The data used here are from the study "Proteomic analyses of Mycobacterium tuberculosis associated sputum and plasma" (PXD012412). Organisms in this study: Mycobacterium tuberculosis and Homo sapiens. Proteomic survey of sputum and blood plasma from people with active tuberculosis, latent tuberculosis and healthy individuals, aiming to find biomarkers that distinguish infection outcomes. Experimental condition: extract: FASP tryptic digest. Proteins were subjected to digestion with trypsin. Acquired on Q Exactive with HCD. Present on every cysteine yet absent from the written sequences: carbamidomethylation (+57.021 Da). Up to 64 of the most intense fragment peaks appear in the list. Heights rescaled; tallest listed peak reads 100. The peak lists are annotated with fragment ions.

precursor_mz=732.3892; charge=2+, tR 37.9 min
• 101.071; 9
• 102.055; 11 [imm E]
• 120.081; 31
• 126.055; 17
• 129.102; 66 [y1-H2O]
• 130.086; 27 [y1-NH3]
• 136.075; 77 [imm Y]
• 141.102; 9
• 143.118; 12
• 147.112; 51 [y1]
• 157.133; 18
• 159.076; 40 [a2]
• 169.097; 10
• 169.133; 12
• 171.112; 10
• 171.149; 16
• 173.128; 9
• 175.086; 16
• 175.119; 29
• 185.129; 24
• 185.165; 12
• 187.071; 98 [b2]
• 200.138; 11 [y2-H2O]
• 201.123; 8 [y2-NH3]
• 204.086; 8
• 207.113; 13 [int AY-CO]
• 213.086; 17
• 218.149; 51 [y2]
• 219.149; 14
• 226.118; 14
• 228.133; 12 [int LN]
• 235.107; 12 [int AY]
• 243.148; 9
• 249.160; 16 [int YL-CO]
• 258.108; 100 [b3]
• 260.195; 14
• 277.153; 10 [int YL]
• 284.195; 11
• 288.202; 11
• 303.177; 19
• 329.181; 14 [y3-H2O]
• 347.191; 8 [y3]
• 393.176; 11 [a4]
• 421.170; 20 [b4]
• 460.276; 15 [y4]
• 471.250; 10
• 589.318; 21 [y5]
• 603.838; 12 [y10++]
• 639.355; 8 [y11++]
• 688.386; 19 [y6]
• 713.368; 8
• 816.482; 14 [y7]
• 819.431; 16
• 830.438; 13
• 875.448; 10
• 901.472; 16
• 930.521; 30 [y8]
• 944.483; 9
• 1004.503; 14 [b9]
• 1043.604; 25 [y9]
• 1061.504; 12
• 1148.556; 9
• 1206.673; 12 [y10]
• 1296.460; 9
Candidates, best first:
1) DAAYLNKVELEAK (confidence 99%)
PTMs: none | Calculated mass: 1462.7668 Da | Error: -2.0 ppm | Matched intensity: 64% | Protein: Keratin, type II cytoskeletal 4 (KRT4, P19013) | Location: 249-261 | Taxon: Homo sapiens | Cleavage: one end was not made by the enzyme